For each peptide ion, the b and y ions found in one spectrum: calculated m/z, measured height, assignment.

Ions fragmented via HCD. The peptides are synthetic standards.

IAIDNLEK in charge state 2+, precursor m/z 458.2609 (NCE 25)
147.113 3 y1
185.128 43 b2
276.155 3 y2
298.213 1 b3
366.200 6 y6++
389.239 1 y3
401.719 2 y7++
413.239 1 b4
503.282 6 y4
527.282 1 b5
618.309 24 y5
640.366 1 b6
731.393 100 y6
769.409 1 b7
802.430 69 y7

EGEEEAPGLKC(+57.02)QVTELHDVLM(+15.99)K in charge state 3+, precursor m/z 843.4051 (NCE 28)
147.113 7 y1
187.071 10 b2
294.148 9 y2
316.114 14 b3
379.697 5 y6++
407.232 6 y3
436.239 6 y7++
445.157 9 b4
506.301 9 y4
551.284 7 y9++
574.199 9 b5
621.328 8 y5
645.236 16 b6
664.793 3 b12++
744.863 3 y12++
758.387 17 y6
808.910 11 y13++
829.372 3 b15++
865.452 3 y14++
871.471 7 y7
893.963 5 y15++
912.395 3 b9
942.490 100 y16++
954.444 3 b17++
978.008 30 y17++
1000.513 8 y8
1040.490 3 b10
1042.529 13 y18++
1061.491 4 b19++
1101.561 14 y9
1107.051 8 y19++
1200.629 6 y10
1488.719 3 y12

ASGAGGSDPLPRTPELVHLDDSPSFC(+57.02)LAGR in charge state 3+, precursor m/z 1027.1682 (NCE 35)
159.076 6 b2
175.119 15 y1
216.098 14 b3
232.140 7 y2
287.135 8 b4
303.178 10 y3
344.156 6 b5
416.262 9 y4
454.226 2 y8++
488.210 3 b7
576.292 10 y5
603.237 19 b8
697.339 8 b15++
723.361 8 y6
737.841 52 y13++
753.881 13 b16++
787.375 5 y14++
803.415 5 b17++
810.393 11 y7
813.374 7 b10
871.945 21 b18++
907.445 69 y8
908.438 24 y16++
928.487 3 b19++
986.000 7 b20++
994.477 100 y9
1043.514 7 b21++
1066.528 4 b12
1087.030 4 b22++
1109.504 47 y10
1134.066 15 y20++
1224.531 89 y11
1239.134 48 y22++
1337.615 71 y12
1393.671 15 b15
1397.185 12 y26++
1474.674 26 y13
1506.755 11 b16
1573.743 5 y14
1605.823 37 b17

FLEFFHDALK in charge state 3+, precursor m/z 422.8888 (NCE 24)
147.113 42 y1
260.197 9 y2
261.160 35 b2
292.164 14 y5++
331.234 17 y3
365.698 22 y6++
390.202 12 b3
439.232 56 y7++
446.261 26 y4
468.716 1 b7++
503.753 100 y8++
537.271 2 b4
560.295 88 y9++
583.320 50 y5
730.388 58 y6
877.457 42 y7
1006.499 7 y8